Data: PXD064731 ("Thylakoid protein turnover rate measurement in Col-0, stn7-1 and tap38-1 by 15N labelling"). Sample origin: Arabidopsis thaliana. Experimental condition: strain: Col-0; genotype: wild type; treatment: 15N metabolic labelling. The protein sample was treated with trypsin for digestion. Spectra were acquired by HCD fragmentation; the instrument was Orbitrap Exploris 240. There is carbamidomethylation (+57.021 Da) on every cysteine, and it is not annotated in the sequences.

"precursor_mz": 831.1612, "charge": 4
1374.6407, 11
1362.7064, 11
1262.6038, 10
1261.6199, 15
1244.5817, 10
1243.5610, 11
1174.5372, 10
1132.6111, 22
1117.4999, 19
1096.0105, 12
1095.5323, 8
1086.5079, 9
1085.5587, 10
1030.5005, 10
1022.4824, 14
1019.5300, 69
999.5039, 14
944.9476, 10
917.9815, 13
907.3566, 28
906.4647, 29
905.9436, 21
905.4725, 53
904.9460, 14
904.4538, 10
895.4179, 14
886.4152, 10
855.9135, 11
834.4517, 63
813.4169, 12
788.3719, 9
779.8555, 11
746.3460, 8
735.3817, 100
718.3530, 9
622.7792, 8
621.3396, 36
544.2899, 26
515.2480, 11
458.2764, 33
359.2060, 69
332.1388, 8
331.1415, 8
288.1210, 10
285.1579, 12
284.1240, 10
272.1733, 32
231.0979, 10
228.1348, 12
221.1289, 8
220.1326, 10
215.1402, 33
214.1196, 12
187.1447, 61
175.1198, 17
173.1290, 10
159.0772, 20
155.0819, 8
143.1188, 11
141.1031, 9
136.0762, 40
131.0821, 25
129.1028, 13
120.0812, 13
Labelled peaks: 735.3817 = y(6), 1019.5300 = y(9), 359.2060 = y(3), 834.4517 = y(7), 136.0762 = Imm-Y, 621.3396 = y(5), 458.2764 = y(4), 272.1733 = y(2), 907.3566 = b(8), 131.0821 = a(2), 1132.6111 = y(10), 159.0772 = b(2), 1117.4999 = b(10), 175.1198 = y(1), 895.4179 = b(18)++, 1022.4824 = b(21)-NH3++, 285.1579 = internal NAV, 214.1196 = internal VN, 228.1348 = internal IN, 1362.7064 = y(12), 1374.6407 = b(13), 1243.5610 = b(12)-H2O, 779.8555 = b(15)-H2O++, 231.0979 = internal TE, 1174.5372 = b(11), 1244.5817 = b(25)++, 288.1210 = b(3), 944.9476 = b(19)++, 886.4152 = b(18)-H2O++, 718.3530 = y(6)-NH3, 1086.5079 = b(22)-H2O++, 221.1289 = y(4)-NH3++
Suggested sequence: SAEYM(+15.99)THAPLGSLN(+0.98)SVGGVATEINAVNYVSPR (65%); alternatively SAEYM(+15.99)THAPLGSLNSVGGVATEINAVNYVSPR selected as M+1 (15%)
The 1 Da shift has two readings: isotope or deamidation.
Protein: Photosystem II CP43 reaction center protein (psbC, P56778); Protein positions: 392-423